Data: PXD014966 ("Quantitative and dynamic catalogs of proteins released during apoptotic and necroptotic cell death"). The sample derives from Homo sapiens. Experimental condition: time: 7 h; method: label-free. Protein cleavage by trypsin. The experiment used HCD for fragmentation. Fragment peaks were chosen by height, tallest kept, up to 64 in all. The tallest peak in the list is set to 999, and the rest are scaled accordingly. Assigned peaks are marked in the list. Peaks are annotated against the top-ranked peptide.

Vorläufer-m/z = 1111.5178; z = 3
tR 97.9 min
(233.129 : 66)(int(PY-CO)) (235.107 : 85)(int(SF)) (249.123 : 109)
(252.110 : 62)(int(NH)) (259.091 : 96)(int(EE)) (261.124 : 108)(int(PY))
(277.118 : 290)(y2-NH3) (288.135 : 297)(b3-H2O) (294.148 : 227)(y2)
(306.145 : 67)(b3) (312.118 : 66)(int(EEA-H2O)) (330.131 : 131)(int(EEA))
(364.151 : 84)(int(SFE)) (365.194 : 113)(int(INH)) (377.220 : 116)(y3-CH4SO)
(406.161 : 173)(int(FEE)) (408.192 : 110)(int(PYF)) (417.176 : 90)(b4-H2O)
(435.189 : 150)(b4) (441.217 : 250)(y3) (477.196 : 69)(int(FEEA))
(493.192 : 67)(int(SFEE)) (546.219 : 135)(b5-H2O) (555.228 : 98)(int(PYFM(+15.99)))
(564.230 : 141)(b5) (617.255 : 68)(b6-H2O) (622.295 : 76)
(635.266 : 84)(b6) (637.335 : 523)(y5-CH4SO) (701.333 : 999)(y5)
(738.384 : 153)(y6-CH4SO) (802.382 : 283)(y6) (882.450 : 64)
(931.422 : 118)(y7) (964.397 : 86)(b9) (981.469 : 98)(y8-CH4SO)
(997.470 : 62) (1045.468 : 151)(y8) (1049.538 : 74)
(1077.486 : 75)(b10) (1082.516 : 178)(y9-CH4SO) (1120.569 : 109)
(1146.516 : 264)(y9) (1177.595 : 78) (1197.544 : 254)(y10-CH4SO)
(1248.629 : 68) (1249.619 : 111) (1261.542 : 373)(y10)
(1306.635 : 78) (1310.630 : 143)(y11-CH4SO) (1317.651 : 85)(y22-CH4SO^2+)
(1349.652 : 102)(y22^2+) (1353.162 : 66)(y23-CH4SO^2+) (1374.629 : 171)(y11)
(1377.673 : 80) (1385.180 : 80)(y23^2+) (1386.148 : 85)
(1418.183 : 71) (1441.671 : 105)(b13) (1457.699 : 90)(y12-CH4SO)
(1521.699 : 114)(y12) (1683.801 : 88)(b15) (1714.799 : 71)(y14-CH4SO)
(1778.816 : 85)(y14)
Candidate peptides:
  ASFEEASNQLINHIEQFLDTNETPYFM(+15.99)K - 0.99
Modified residues: oxidation on M27 | Formula: C148H218N36O50S | Calculated monoisotopic mass: 3331.5343 Da | Precursor error: -0.8 ppm | Protein: X-ray repair cross-complementing protein 5 (XRCC5, P13010) | Residues: 607-634 | Observed mass: 3331.532 Da | Residues the ladder does not order: A1-F3, S7-Q9, I11-H13, P24-Y25, M27-K28